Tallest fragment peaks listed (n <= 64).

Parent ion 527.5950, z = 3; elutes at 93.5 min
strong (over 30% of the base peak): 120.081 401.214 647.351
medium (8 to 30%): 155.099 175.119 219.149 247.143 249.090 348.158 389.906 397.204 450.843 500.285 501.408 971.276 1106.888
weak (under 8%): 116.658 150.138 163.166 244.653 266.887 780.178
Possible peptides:
  TM[Oxidation]VLGDDSVFVPER - 90%
Modifications: oxidation on M2 | Mass error: +5.0 ppm | Bond coverage: 6 of 13 | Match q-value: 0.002 | Protein's organism: Caenorhabditis elegans | Neutral mass: 1579.763 Da | Order taken from the database: T1-M2, L4-V9, P12-E13
Annotation:
y5+: 647.35
y3+: 401.21
Imm-F: 120.08
y1+: 175.12
b2+: 249.09
b3+: 348.16
y4+: 500.29
int. VF-CO: 219.15
int. VF: 247.14

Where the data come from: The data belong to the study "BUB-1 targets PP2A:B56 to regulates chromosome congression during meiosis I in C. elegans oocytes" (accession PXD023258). Species of origin: Caenorhabditis elegans. Experimental condition: material: embryo extract; genotype: endogenous GFP-tagged BUB-1; treatment: GFP nanobody pull-down. Protease for the digest: trypsin. Tandem mass spectra were obtained on Q Exactive Plus.